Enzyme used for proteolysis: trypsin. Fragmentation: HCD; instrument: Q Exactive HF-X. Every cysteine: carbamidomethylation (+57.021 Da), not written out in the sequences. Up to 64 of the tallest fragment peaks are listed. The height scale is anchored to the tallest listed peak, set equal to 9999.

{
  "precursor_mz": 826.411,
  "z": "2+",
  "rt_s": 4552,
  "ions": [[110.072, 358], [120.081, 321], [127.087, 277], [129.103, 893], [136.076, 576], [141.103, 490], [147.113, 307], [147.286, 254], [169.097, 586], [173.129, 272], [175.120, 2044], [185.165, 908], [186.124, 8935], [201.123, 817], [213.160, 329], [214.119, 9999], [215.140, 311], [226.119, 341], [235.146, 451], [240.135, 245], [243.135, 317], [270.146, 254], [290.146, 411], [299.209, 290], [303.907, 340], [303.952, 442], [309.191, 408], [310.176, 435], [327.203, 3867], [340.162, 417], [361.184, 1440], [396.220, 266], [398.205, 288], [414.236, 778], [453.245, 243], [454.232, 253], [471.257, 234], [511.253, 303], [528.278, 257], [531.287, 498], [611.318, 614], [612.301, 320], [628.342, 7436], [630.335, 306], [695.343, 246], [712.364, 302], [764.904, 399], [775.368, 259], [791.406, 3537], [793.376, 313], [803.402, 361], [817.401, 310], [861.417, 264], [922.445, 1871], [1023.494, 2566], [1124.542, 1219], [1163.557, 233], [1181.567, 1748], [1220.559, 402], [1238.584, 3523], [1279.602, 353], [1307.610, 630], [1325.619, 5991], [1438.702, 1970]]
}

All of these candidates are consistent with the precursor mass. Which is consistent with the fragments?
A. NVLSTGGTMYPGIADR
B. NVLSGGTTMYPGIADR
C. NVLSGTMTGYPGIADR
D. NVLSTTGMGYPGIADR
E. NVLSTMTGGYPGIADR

It's B: NVLSGGTTMYPGIADR. Tally of matched b and y ions: 15 for A, 19 for B, 15 for C, 13 for D and 13 for E.

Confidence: 99%
Fragment ions: 175.120 = y1; 290.146 = y2; 361.184 = y3; 531.287 = y5; 628.342 = y6; 791.406 = y7; 922.445 = y8; 1023.494 = y9; 1124.542 = y10; 1181.567 = y11; 1238.584 = y12; 1325.619 = y13; 1438.702 = y14; 214.119 = b2; 327.203 = b3; 414.236 = b4; 471.257 = b5; 528.278 = b6; 861.417 = b9; 1163.557 = y11-H2O; 1307.610 = y13-H2O; 309.191 = b3-H2O; 310.176 = b3-NH3; 453.245 = b5-H2O; 454.232 = b5-NH3; 511.253 = b6-NH3; 611.318 = b7-H2O; 612.301 = b7-NH3; 712.364 = b8-H2O; 186.124 = a2; 299.209 = a3; 817.401 = p-H2O^2+; 173.129 = LS-CO internal; 185.165 = VL-CO internal; 201.123 = LS internal; 213.160 = VL internal; 136.076 = imm. Y